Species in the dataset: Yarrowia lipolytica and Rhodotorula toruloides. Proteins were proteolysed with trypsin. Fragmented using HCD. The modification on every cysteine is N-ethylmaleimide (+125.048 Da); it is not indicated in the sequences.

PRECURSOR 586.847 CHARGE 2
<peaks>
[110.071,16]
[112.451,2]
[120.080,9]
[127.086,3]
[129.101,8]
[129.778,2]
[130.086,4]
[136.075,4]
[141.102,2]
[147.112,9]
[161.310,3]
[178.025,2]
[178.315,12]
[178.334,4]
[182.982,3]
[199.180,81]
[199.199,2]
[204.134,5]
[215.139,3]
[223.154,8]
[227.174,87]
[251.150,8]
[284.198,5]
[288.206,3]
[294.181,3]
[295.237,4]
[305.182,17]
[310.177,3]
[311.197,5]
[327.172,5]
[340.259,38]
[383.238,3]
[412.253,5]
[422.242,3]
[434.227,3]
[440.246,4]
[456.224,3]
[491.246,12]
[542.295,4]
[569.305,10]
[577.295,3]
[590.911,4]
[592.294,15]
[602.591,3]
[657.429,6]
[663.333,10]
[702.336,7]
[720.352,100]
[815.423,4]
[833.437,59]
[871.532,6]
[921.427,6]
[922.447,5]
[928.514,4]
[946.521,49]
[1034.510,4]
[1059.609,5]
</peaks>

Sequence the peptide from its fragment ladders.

The precursor, m/z 586.847 with charge state 2+, has neutral mass 1171.679 Da.

In the y series, reading runs from the C-terminus and begins at water plus a proton (19.018):
y1 147.112: +128.094 = K
y2 204.134: +57.022 = G
y3 305.182: +101.048 = T
y4 434.227: +129.045 = E
y5 491.246: +57.019 = G
y6 592.294: +101.048 = T
y7 663.333: +71.039 = A
y8 720.352: +57.019 = G
y9 833.437: +113.085 = L/I
y10 946.521: +113.084 = L/I
y11 1059.609: +113.088 = L/I
What is left from the last y ion to MH+: 113.08 = L/I

From a start of one proton (1.007), the b ions read from the N-terminal end:
b2 227.174: +226.167 = maybe L/I + L/I
b3 340.259: +113.085 = L/I

The assignment is LLLLGATGETGK, and calculation gives its mass as 1171.681 Da. Caveat: nothing in these steps tells L from I.

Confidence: confident
Peak identities: 147.112 (y1+ +K), 204.134 (y2+ +G), 305.182 (y3+ +T), 434.227 (y4+ +E), 491.246 (y5+ +G), 592.294 (y6+ +T), 663.333 (y7+ +A), 720.352 (y8+ +G), 833.437 (y9+ +L), 946.521 (y10+ +L), 1059.609 (y11+ +L), 227.174 (b2+ +LL), 340.259 (b3+ +L), 129.101 (y1-H2O+), 130.086 (y1-NH3+), 702.336 (y8-H2O+), 815.423 (y9-H2O+), 928.514 (y10-H2O+), 199.180 (a2+), 284.198 (internal LLG)